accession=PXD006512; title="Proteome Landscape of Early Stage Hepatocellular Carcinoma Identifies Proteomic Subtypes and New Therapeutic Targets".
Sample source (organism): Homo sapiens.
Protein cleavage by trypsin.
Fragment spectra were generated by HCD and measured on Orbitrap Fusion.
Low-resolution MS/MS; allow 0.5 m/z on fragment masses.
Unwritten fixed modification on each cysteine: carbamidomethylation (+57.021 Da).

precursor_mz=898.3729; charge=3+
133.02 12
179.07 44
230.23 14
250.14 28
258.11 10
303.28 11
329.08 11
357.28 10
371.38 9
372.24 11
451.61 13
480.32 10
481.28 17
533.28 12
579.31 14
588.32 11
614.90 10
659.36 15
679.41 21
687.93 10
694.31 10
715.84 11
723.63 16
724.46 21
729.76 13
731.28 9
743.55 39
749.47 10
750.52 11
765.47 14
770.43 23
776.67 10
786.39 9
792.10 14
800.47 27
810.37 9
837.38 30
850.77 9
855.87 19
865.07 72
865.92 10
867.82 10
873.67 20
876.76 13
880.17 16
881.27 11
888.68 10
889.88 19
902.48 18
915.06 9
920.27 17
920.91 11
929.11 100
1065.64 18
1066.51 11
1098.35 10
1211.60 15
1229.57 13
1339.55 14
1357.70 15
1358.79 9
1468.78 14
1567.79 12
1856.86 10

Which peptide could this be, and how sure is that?
* AAEAHVDAHYYEQNEQPTGTCAAC, probability 99%

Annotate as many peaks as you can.
| m/z | ion |
|---|---|
| 179.07 | y1+ |
| 250.14 | y2+ |
| 481.28 | y4+ |
| 837.38 | y8+ |
| 1211.60 | y21++ |
| 480.32 | b5+ |
| 579.31 | b6+ |
| 694.31 | b7+ |
| 765.47 | b8+ |
| 902.48 | b9+ |
| 1065.64 | b10+ |
| 533.28 | b10++ |
| 614.90 | b11++ |
| 1357.70 | b12+ |
| 679.41 | b12++ |
| 743.55 | b13++ |
| 800.47 | b14++ |
| 865.07 | b15++ |
| 1856.86 | b16+ |
| 929.11 | b16++ |
| 303.28 | y3-H2O+ |
| 1066.51 | b10+ iso1 |
| 1358.79 | b12+ iso1 |